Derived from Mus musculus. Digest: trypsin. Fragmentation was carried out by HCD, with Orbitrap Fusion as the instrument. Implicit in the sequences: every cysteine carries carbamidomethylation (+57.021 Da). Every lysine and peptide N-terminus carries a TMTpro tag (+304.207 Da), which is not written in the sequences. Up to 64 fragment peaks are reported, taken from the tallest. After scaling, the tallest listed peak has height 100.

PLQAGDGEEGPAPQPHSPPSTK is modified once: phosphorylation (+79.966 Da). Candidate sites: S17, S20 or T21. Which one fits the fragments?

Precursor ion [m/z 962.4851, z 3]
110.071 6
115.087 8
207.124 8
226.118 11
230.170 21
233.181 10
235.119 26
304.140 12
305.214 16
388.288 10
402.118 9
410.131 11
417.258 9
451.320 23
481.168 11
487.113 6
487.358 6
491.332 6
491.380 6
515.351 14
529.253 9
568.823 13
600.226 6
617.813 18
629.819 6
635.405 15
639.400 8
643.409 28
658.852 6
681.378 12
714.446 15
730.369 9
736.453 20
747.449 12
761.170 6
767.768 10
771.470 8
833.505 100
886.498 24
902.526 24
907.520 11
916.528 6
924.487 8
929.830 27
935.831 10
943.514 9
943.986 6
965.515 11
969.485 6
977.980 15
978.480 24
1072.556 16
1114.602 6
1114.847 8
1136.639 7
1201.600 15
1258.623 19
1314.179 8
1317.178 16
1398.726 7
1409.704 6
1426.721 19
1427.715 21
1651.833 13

The modification sits at S17, so the peptide is PLQAGDGEEGPAPQPHS[Phospho]PPSTK. S17 accounts for y5++ at 417.258, y4 at 736.453 and y5 at 833.505, which S20 cannot do. Looking at y5++ at 417.258, y4 at 736.453 and y5 at 833.505, the match is with S17, not with T21.

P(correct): 0.99
Fragment ions:
- 110.07: imm H
- 207.12: internal PH-CO
- 226.12: internal PQ
- 235.12: internal PH
- 305.21: intact tag
- 402.12: internal PHS[Phospho]
- 417.26: y5++
- 451.32: y1
- 487.36: a2
- 515.35: b2
- 568.82: y8-H3PO4++
- 617.81: y8++
- 639.40: y3
- 643.41: b3
- 681.38: y10-H3PO4++
- 714.45: b4
- 730.37: y10++
- 736.45: y4
- 771.47: b5
- 833.51: y5
- 886.50: b6
- 902.53: y6-H3PO4
- 929.83: p-H3PO4+++
- 943.51: b7
- 977.98: b17-H3PO4++
- 978.48: b17-H3PO4++ isotope
- 1072.56: b8
- 1136.64: y8-H3PO4
- 1201.60: b9
- 1258.62: b10
- 1398.73: a12
- 1409.70: b12-NH3
- 1426.72: b12
- 1427.72: b12 isotope
- 1651.83: b14